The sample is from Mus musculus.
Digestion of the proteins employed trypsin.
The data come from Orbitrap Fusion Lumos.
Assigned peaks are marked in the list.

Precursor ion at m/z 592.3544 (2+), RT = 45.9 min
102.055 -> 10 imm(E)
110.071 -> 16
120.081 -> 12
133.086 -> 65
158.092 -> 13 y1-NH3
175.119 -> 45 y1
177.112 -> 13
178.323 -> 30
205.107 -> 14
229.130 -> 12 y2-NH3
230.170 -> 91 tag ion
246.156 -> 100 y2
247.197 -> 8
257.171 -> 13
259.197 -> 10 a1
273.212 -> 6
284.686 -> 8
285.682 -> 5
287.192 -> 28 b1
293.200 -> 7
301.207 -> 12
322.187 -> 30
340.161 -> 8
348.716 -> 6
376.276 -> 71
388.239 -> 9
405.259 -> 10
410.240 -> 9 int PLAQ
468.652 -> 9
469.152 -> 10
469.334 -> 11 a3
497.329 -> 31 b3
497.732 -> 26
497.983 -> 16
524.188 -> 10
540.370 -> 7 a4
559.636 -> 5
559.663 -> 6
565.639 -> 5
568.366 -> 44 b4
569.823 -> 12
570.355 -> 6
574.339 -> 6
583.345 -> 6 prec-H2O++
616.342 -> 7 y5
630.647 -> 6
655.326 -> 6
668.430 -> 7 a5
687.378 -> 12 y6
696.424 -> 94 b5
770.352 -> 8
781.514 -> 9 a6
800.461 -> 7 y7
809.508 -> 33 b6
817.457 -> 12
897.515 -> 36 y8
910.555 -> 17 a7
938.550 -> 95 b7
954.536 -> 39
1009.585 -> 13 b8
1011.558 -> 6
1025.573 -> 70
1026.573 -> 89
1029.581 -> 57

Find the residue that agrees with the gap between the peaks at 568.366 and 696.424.
Gap: 128.058 | Match: glutamine (Q) | Residue mass: 128.059

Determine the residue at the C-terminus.
The residue is arginine (R).

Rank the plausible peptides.
* (+229.16)-GPLAQIEAR [99%]

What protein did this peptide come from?
Protein-cysteine N-palmitoyltransferase HHAT-like protein (Hhatl, Q9D1G3), residues 409 to 417.